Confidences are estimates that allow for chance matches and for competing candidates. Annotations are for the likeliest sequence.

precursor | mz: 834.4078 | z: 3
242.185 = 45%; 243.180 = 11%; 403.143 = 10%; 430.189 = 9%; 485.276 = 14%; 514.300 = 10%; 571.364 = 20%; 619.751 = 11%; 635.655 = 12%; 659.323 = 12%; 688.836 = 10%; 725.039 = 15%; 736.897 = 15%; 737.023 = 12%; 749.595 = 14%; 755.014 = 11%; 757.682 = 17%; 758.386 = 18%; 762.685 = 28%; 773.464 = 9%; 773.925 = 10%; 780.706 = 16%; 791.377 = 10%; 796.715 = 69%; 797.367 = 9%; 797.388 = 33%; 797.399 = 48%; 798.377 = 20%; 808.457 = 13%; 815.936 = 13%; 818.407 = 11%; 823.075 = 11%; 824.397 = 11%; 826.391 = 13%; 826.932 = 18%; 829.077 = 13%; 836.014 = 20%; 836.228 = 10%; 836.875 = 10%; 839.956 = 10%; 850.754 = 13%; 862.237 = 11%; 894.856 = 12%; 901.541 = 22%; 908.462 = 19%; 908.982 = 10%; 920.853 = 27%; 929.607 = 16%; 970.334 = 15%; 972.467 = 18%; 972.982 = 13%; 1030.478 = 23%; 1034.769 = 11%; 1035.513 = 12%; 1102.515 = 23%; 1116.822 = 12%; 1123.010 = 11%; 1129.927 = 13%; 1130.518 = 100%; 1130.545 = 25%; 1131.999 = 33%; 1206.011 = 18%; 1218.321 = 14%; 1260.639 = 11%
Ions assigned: 1130.518 -> y20²⁺, 796.715 -> y21³⁺, 242.185 -> b2, 1102.515 -> b20-NH3²⁺, 972.467 -> y16²⁺, 808.457 -> y6
Peptide call: IKGGSDEAAEESLFMQSQRRVY (60%)
Precursor neutral mass: 2500.202 Da

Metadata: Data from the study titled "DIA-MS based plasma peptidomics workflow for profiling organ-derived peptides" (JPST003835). The sample under study is from Mus musculus. Conditions of this sample: material: muscle; extract: endogenous peptide extract. No enzymatic digestion preceded the measurement of these peptides. Data acquired on timsTOF HT.